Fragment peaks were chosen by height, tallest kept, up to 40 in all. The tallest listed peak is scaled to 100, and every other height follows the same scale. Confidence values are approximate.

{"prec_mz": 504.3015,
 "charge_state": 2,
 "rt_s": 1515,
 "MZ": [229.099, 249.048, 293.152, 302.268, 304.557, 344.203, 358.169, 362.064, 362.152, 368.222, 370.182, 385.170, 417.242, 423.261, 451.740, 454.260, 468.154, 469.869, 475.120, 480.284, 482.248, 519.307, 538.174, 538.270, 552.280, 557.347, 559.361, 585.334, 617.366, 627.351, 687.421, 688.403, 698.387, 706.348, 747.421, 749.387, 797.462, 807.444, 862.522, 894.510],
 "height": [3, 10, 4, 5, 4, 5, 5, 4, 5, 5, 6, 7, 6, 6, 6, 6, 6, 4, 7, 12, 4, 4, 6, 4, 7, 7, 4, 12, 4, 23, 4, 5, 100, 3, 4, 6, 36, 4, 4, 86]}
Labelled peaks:
y3: 423.261
y4: 480.284
y5: 627.351
y6: 698.387
y7: 797.462
y8: 894.510
b6: 585.334
y2-17: 293.152
a6: 557.347
Rank 1: LPVAFGLYK (confidence 99%)
Calculated monoisotopic mass: 1006.5852 Da | Explained intensity: 65% | Cleavages seen: 6 of 8 | Organism: Plasmodium berghei | Order not shown by the fragments: L7-K9

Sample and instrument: Cleavage enzyme: trypsin. The spectra were recorded on timsTOF Pro.